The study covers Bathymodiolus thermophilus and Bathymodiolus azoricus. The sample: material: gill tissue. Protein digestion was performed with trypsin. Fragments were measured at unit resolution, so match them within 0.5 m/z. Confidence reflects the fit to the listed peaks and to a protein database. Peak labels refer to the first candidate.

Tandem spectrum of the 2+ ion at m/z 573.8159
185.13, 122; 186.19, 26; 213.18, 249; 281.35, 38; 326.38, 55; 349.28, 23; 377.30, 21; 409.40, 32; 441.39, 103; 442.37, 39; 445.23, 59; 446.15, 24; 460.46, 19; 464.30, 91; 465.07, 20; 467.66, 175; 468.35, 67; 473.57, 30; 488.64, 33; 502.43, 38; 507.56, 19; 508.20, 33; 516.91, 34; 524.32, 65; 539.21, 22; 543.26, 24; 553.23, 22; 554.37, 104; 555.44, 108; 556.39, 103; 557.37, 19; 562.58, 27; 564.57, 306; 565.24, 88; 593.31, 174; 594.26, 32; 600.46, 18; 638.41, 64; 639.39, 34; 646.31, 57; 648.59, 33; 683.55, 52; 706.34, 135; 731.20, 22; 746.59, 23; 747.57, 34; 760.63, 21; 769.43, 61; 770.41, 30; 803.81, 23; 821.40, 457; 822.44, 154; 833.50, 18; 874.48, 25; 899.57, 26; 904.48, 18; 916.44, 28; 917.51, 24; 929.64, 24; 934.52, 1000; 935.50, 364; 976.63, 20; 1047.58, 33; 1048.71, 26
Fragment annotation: 349.28 = y3, 464.30 = y4, 593.31 = y5, 706.34 = y6, 821.40 = y7, 934.52 = y8, 467.66 = y8++, 1047.58 = y9, 524.32 = y9++, 213.18 = b2, 326.38 = b3, 441.39 = b4, 554.37 = b5, 683.55 = b6, 899.57 = b8, 916.44 = y8-H2O, 185.13 = a2, 564.57 = precursor-H2O++, 442.37 = b4 iso1, 594.26 = y5 iso1, 822.44 = y7 iso1, 935.50 = y8 iso1, 1048.71 = y9 iso1
Top candidate: VLIDLEDTTK
Est. probability: 99%
PTMs: none
Elemental formula: C50H87N11O19
Calculated monoisotopic mass: 1145.6180 Da
Error: -0.6 ppm
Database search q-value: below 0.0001
Stretches of unproven order: T9-K10